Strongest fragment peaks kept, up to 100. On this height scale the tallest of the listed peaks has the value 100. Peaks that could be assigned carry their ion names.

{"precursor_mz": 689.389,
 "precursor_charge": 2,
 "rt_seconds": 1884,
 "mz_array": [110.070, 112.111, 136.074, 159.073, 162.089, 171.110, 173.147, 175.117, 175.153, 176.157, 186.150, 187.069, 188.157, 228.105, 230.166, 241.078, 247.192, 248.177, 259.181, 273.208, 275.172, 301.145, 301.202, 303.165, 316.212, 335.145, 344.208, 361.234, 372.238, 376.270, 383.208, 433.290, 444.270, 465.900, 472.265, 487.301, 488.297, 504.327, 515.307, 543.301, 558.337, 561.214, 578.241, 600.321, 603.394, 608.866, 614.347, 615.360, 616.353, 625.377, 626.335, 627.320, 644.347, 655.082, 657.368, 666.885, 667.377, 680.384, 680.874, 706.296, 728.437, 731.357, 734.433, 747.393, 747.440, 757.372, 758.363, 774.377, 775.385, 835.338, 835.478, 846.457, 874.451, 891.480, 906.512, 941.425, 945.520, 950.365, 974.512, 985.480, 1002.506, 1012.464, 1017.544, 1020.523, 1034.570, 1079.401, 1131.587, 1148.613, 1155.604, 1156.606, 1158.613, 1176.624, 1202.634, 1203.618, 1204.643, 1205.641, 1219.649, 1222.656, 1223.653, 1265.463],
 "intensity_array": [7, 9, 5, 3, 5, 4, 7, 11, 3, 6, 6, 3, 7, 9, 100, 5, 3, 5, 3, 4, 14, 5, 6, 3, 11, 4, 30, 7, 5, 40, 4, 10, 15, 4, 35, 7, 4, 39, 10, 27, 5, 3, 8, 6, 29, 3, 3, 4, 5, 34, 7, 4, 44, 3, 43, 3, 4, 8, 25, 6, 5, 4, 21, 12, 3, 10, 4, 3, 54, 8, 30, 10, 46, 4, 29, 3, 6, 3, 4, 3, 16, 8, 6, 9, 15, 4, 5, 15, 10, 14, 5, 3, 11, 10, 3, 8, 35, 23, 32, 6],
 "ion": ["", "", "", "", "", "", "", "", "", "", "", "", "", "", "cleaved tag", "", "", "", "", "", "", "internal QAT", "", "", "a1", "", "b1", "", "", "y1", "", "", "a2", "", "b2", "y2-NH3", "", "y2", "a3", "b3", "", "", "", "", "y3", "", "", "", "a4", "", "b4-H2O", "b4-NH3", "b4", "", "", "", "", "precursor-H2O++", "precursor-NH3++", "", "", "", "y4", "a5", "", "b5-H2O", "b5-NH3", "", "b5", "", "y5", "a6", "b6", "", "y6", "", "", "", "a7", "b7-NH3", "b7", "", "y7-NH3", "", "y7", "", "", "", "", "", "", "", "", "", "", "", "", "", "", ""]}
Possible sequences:
1. (tmt)-NQATMVQK(tmt) (99%)
Modified residues: a TMT 6/10/11-plex tag on the N-terminus and a TMT 6/10/11-plex tag on K8 | Chemical formula: C53[13C]8H106N14[15N]2O17S | Calculated monoisotopic mass: 1376.7852 Da | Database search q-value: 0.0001 | Protein's organism: Mus musculus | Order not fixed by the main ion series: none

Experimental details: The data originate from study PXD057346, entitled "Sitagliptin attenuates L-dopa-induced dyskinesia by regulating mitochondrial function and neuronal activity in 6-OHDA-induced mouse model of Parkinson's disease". Organism of origin: Mus musculus. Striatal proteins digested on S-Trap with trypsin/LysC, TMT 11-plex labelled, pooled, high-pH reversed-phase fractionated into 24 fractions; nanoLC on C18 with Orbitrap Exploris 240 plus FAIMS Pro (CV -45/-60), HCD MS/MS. The sample: run type: fraction series; material: striatum; mixed conditions: vehicle + L-dopa and sitagliptin + L-dopa; fraction: fraction 01. The digest was prepared with trypsin. Instrument used: Orbitrap Exploris 240. Fragmentation used: HCD.